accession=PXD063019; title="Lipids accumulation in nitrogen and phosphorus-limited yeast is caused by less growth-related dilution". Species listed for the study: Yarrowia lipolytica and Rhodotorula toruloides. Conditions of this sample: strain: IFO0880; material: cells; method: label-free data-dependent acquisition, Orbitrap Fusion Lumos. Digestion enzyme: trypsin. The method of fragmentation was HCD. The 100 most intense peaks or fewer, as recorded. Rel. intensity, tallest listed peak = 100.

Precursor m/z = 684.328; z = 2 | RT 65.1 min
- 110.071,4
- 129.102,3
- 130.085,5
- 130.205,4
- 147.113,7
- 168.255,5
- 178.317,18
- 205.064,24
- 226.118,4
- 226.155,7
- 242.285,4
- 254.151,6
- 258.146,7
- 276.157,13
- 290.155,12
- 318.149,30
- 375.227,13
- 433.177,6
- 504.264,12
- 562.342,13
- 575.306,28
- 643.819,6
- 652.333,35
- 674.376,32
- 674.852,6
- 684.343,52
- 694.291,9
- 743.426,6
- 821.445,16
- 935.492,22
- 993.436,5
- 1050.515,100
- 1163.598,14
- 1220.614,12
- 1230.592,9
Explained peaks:
147.11: y1 +K
276.16: y2 +E
375.23: y3 +V
504.26: y4 +E
575.31: y5 +A
674.38: y6 +V
821.45: y7 +F
935.49: y8 +N
1050.52: y9 +D
1163.60: y10 +I
1220.61: y11 +G
205.06: b2 +M[Oxidation]G
318.15: b3 +I
433.18: b4 +D
694.29: b6 +NF
993.44: b9 +VAE
129.10: y1-H2O
130.09: y1-NH3
258.15: y2-H2O
254.15: b3-CH4SO
290.16: a3
652.33: precursor-CH4SO^2
Putative IDs:
1) M[Oxidation]GIDNFVAEVEK - very strong
Modifications: oxidation on M1; Molecular formula: C59H94N14O21S; Intensity explained: 75%; Bond coverage: 11 of 11; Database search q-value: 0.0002; Precursor neutral mass: 1366.641 Da; Residues whose order the peaks leave open: none